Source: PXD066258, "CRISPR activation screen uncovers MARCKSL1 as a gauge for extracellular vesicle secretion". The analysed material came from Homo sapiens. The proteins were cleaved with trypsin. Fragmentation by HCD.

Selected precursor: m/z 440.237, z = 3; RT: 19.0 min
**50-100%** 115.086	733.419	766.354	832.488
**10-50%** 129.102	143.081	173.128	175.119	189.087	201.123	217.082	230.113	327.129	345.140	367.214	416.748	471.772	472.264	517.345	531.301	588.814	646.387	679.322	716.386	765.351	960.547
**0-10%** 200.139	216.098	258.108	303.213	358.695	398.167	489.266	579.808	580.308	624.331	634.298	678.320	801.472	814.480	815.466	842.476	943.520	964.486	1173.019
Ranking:
1. AADTQVSETLKR | near certain
Modified residues: none
Calculated monoisotopic mass: 1317.6888 Da
Explained intensity: 74%
Bonds covered: 10 of 11
Protein match: Stalled ribosome sensor GCN1 (GCN1, Q92616)
Taxon: Homo sapiens
Observed mass: 1317.689 Da
Marked peaks: a_2 115.09, b_2 143.08, y_1 175.12, int. DT-CO 189.09, y_3-NH3++ 200.14, int. DT 217.08, a_3 230.11, b_3 258.11, y_2 303.21, int. DTQ-H2O 327.13, int. DTQ 345.14, y_6++ 367.21, y_7++ 416.75, y_8-H2O++ 471.77, y_8-NH3++ 472.26, y_4 517.35, y_9++ 531.30, y_10-H2O++ 579.81, y_10-H2O++ isotope 580.31, y_10++ 588.81, y_11++ 624.33, y_5 646.39, y_6 733.42, y_7-H2O 814.48, y_7-NH3 815.47, y_7 832.49, y_8-NH3 943.52, y_8 960.55